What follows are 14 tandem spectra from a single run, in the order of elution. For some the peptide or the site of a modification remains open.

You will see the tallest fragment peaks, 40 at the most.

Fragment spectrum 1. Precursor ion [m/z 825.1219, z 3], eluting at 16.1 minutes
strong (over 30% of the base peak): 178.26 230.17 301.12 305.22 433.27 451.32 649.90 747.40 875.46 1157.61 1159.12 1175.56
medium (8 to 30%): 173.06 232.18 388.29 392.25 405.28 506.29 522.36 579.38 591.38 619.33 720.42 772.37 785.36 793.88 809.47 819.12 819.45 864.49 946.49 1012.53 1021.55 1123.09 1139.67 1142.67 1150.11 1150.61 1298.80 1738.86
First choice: [TMTpro]-QGQ[Deamidated]QQAGGDGK[TMTpro]TEQK[TMTpro]
Confidence: very likely
Precursor mass error: +2.0 ppm
Intensity explained: 49%
Bond coverage: 9 of 14
From protein: Heterogeneous nuclear ribonucleoprotein U (Hnrnpu, Q8VEK3)
Taxon: Mus musculus
Annotation: 451.32 (y1) | 433.27 (b1) | 305.22 (tag ion) | 1175.56 (b9) | 649.90 (y6++) | 875.46 (b5) | 301.12 (int(AGGD)) | 747.40 (b4) | 579.38 (y2) | 819.45 (precursor-NH3+++) | 809.47 (y4) | 720.42 (int(GK[TMTpro]TE)) | 946.49 (b6) | 1298.80 (y6) | 619.33 (b3) | 591.38 (int(GK[TMTpro]T)) | 819.12 (precursor-H2O+++) | 1012.53 (y14-NH3++) | 405.28 (a1)

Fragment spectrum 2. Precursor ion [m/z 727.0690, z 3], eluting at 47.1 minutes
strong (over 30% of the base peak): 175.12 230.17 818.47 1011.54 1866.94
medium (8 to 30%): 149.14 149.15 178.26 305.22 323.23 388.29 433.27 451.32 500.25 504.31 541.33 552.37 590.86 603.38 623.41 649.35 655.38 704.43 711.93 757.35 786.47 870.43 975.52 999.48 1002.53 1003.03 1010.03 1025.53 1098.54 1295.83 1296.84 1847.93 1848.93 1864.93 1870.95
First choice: [TMTpro]-TNEK[TMTpro]VELQELN[Ammonia-loss]DR
Confidence: likely
Annotation: 175.12 (y1) | 1003.03 (b12++) | 870.43 (y7) | 500.25 (y4) | 305.22 (tag ion) | 655.38 (b6++) | 999.48 (y8) | 541.33 (b4++) | 1098.54 (y9) | 590.86 (b5++) | 711.93 (b7++) | 649.35 (b3) | 757.35 (y6)

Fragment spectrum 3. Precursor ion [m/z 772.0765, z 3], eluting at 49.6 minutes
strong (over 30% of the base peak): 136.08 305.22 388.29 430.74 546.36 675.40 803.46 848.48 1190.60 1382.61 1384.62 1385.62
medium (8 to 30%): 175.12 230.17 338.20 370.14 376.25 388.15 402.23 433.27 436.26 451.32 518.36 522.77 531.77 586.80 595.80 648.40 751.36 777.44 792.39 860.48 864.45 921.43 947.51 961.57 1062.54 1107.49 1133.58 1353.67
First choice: [TMTpro]-AGLEQGSDAGYLAES[Dehydrated]QK[TMTpro]
Confidence: very likely
Precursor mass error: -0.9 ppm
Intensity explained: 57%
Bond coverage: 15 of 16
From protein: Trifunctional enzyme subunit alpha, mitochondrial (Hadha, Q8BMS1)
Taxon: Mus musculus
Annotation: 675.40 (b4) | 546.36 (b3) | 136.08 (imm Y) | 1190.60 (b10) | 305.22 (tag ion) | 803.46 (b5) | 848.48 (y5) | 1062.54 (b8) | 433.27 (b2) | 451.32 (y1) | 777.44 (y4) | 648.40 (y3) | 376.25 (b1) | 388.15 (int(QGSD)) | 860.48 (b6) | 1353.67 (b11) | 1133.58 (b9) | 518.36 (a3) | 947.51 (b7) | 961.57 (y6)

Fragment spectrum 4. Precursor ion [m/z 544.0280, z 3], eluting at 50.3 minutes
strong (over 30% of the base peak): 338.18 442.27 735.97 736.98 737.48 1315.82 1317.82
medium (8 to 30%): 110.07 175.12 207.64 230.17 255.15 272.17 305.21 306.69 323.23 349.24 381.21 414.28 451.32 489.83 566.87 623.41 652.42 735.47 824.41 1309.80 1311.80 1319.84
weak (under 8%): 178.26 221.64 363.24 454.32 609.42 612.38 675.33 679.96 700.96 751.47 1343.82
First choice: [TMTpro]-GLK[TMTpro]APGIIPR
Confidence: very likely
Precursor mass error: +2.1 ppm
Intensity explained: 16%
Bond coverage: 6 of 9
From protein: ATP synthase F(1) complex subunit alpha, mitochondrial (Atp5f1a, Q03265)
Taxon: Mus musculus
Peptide ends: one end was not made by the enzyme
Annotation: 623.41 (b7++) | 566.87 (b6++) | 652.42 (y6) | 305.21 (tag ion) | 272.17 (y2) | 175.12 (y1) | 255.15 (y2-NH3) | 489.83 (b4++) | 679.96 (b8++) | 454.32 (b3++)

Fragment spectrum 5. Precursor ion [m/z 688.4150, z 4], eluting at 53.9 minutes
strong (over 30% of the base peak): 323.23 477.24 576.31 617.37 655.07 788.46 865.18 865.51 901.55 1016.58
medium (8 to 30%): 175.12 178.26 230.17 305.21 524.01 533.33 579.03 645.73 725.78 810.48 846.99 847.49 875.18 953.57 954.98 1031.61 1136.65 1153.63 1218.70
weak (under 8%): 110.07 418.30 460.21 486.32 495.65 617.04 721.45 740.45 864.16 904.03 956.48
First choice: [TMTpro]-M[Oxidation]D[Dehydrated]K[TMTpro]AK[TMTpro]IHDIVLVGGSTR
Confidence: very likely
Precursor mass error: +7.8 ppm
Intensity explained: 53%
Bond coverage: 8 of 16
Annotation: 617.37 (b8+++) | 901.55 (y9) | 477.24 (y5) | 788.46 (y8) | 655.07 (b9+++) | 576.31 (y6) | 1016.58 (y10) | 1153.63 (y11) | 175.12 (y1) | 579.03 (b7+++) | 725.78 (b11+++) | 953.57 (a3) | 305.21 (tag ion) | 495.65 (b5+++) | 460.21 (y5-NH3) | 110.07 (imm H)

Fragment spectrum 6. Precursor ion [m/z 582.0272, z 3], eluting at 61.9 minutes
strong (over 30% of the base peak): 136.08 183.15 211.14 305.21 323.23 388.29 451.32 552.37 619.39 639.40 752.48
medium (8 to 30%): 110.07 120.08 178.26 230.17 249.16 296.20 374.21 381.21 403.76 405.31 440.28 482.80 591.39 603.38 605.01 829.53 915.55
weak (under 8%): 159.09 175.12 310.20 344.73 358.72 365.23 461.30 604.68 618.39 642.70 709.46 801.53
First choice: K[TMTpro]WPLYLSTK[TMTpro]
Confidence: very likely
Alternatives: [TMTpro]-KWPLYLSTK[TMTpro] (long shot)
These differ only in where the modification sits.
Precursor mass error: +1.0 ppm
Intensity explained: 66%
Bond coverage: 7 of 8
From protein: Isocitrate dehydrogenase [NADP], mitochondrial (Idh2, P54071)
Taxon: Mus musculus
Annotation, taking the likeliest candidate: 619.39 (b2) | 639.40 (y3) | 451.32 (y1) | 305.21 (tag ion) | 552.37 (y2) | 211.14 (int(PL)) | 183.15 (int(PL-CO)) | 752.48 (y4) | 136.08 (imm Y) | 591.39 (a2) | 374.21 (int(PLY)) | 915.55 (y5) | 829.53 (b4) | 405.31 (a1) | 159.09 (imm W) | 358.72 (b3++) | 310.20 (b2++) | 801.53 (a4)

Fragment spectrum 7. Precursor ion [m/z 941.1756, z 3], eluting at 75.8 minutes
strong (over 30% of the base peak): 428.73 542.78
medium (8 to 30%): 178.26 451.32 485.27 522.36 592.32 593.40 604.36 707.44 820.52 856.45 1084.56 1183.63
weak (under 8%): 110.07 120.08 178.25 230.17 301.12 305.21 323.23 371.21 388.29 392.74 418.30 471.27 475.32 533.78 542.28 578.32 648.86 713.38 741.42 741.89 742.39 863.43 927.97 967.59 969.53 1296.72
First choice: [TMTpro]-LGEHN[Deamidated]INVLEGNEQFVNSAK[TMTpro]
Confidence: very likely
Precursor mass error: +5.2 ppm
Intensity explained: 37%
Bond coverage: 8 of 19
Annotation: 428.73 (b5++) | 451.32 (y1) | 522.36 (y2) | 604.36 (b3) | 856.45 (b5) | 485.27 (b6++) | 418.30 (b1) | 305.21 (tag ion) | 371.21 (b4++) | 741.42 (b4) | 110.07 (imm H) | 533.78 (b7-NH3++) | 969.53 (b6) | 475.32 (b2) | 301.12 (int(EGN)) | 120.08 (imm F)

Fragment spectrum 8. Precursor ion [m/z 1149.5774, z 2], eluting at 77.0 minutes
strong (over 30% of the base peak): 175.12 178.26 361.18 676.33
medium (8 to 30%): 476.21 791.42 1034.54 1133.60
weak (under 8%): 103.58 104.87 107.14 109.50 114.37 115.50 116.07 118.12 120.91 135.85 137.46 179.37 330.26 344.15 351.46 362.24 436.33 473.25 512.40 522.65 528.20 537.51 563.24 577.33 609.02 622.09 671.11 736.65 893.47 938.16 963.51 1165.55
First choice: [TMTpro]-GTGGVDTAAVGAVFDISN[Deamidated]ADR
Confidence: near certain
Precursor mass error: -2.5 ppm
Intensity explained: 50%
Bond coverage: 11 of 20
From protein: Creatine kinase M-type (Ckm, P07310)
Taxon: Mus musculus
Annotation: 361.18 (y3) | 676.33 (y6) | 175.12 (y1) | 791.42 (b6) | 1034.54 (b9) | 476.21 (y4) | 1133.60 (b10) | 1165.55 (y11) | 362.24 (b1) | 963.51 (b8) | 577.33 (b4) | 344.15 (y3-NH3) | 563.24 (y5)

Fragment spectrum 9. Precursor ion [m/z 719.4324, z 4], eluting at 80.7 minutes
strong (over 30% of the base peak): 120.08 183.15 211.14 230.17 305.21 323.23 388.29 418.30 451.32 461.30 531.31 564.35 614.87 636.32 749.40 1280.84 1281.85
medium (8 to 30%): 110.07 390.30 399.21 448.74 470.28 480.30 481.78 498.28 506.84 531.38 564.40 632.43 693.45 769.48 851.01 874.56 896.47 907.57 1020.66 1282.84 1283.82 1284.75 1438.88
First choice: MK[TMTpro]PLMGVIYVPLTDK[TMTpro]EK[TMTpro]
Confidence: near certain
Precursor mass error: +2.1 ppm
Intensity explained: 33%
Bond coverage: 9 of 16
From protein: Protein-L-isoaspartate(D-aspartate) O-methyltransferase (Pcmt1, P23506)
Taxon: Mus musculus
Annotation: 564.35 (b2) | 451.32 (y1) | 305.21 (tag ion) | 531.31 (b7++) | 614.87 (y5++) | 506.84 (y3++) | 851.01 (y9++) | 498.28 (int(PLMGV)) | 769.48 (y8++) | 1438.88 (y7) | 399.21 (int(PLMG)) | 481.78 (b6++) | 480.30 (y7+++)

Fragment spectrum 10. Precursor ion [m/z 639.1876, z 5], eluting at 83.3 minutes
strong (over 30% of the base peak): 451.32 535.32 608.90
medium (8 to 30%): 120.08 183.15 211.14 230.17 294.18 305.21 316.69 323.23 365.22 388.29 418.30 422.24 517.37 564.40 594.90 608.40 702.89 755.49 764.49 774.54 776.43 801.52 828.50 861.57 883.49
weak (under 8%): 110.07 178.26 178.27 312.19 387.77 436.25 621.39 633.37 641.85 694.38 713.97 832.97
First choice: [TMTpro]-LVIN[Ammonia-loss]GK[TMTpro]PITIFQERDPTNIK[TMTpro]
Confidence: long shot
Annotation: 608.90 (b6++) | 451.32 (y1) | 564.40 (y2) | 305.21 (tag ion) | 776.43 (y10++) | 183.15 (int(PI-CO)) | 418.30 (b1) | 517.37 (b2) | 294.18 (int(PIT-H2O)) | 755.49 (b9-H2O++) | 120.08 (imm F) | 211.14 (int(PI)) | 764.49 (b9++) | 883.49 (y12++) | 702.89 (y9++) | 832.97 (y11++) | 713.97 (b8++) | 312.19 (int(PIT)) | 694.38 (y9-NH3++)

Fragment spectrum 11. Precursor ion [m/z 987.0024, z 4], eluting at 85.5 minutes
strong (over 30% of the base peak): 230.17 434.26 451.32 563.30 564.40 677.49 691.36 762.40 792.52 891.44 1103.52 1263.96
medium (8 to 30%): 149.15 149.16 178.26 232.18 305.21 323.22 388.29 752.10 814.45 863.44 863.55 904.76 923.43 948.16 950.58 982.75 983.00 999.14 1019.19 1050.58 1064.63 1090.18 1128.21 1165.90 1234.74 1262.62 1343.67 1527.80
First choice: [TMTpro]-EEQAEPDGTEDADK[TMTpro]SAYLMGLNSADLLK[TMTpro] with a sodium ion in place of a proton (+21.982 Da); the site is not settled
Confidence: very likely
From protein: Myosin-6 (Myh6, Q02566)
Taxon: Mus musculus
Annotation: 451.32 (y1) | 891.44 (b5) | 564.40 (y2) | 677.49 (y3) | 762.40 (b4) | 691.36 (b3) | 434.26 (b1) | 792.52 (y4) | 1103.52 (b7) | 563.30 (b2) | 305.21 (tag ion) | 950.58 (y6) | 863.55 (y5) | 983.00 (precursor-NH3++++ iso1) | 1064.63 (y7) | 863.44 (a5) | 948.16 (y21+++) | 1234.74 (y9) | 982.75 (precursor-NH3++++)

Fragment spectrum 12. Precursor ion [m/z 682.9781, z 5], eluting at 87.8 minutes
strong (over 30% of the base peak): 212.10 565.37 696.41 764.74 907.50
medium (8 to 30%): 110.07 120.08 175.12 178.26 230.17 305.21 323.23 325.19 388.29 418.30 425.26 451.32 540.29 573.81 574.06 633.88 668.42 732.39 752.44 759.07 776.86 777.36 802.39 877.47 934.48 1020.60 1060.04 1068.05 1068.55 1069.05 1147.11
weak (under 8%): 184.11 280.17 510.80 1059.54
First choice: [TMTpro]-LFMPNLVPPK[TMTpro]IPDGERVD[Dehydrated]FDDIHR
Confidence: long shot
Alternatives: [TMTpro]-LFMPNLVPPK[TMTpro]IPD[Dehydrated]GERVDFDDIHR (long shot); [TMTpro]-LFMPNLVPPK[TMTpro]IPDGE[Dehydrated]RVDFDDIHR (long shot)
These differ only in where the modification sits.
From protein: Troponin T, cardiac muscle (Tnnt2, P50752)
Taxon: Mus musculus
Annotation, taking the likeliest candidate: 764.74 (y17+++) | 696.41 (b3) | 565.37 (b2) | 907.50 (b5) | 212.10 (int(PN)) | 425.26 (y3) | 175.12 (y1) | 418.30 (b1) | 732.39 (y16+++) | 540.29 (y4) | 110.07 (imm H) | 325.19 (int(PNL)) | 305.21 (tag ion) | 120.08 (imm F) | 777.36 (y13++ iso1) | 802.39 (y6) | 776.86 (y13++) | 668.42 (a3) | 184.11 (int(PN-CO))

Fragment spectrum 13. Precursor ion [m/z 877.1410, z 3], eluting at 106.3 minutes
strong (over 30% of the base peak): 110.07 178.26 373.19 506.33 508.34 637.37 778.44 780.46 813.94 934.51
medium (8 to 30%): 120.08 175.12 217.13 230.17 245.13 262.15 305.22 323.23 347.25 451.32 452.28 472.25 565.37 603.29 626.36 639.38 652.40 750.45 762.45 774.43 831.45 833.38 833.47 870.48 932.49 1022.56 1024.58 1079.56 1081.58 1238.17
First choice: none found

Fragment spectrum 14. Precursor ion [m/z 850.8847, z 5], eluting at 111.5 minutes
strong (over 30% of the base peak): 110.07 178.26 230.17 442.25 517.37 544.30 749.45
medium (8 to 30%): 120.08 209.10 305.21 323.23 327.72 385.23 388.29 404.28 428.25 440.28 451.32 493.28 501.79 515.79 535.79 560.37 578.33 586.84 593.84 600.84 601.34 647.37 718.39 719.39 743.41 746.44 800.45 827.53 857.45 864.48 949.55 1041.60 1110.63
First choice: [TMTpro]-VIHDNFGIVEGLMTTVHAITATQK[TMTpro]TVDGPSGK[TMTpro] via the M+1 peak
Confidence: very likely
Intensity explained: 61%
Bond coverage: 14 of 31
Annotation: 544.30 (b7++) | 110.07 (imm H) | 442.25 (b5++) | 749.45 (y5) | 517.37 (b2) | 385.23 (b4++) | 451.32 (y1) | 515.79 (b6++) | 601.34 (b8++ iso1) | 743.41 (b11++) | 327.72 (b3++) | 404.28 (b1) | 600.84 (b8++) | 535.79 (b7-NH3++) | 864.48 (y6) | 305.21 (tag ion) | 120.08 (imm F) | 949.55 (y13++) | 209.10 (int(HA)) | 1041.60 (y15++)

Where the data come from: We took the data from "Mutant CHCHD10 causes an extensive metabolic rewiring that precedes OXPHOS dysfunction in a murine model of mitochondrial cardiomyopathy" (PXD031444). The analysed material came from Mus musculus. Experimental condition: material: heart. The peptides result from digestion with trypsin. Setup: Orbitrap Fusion Lumos, HCD.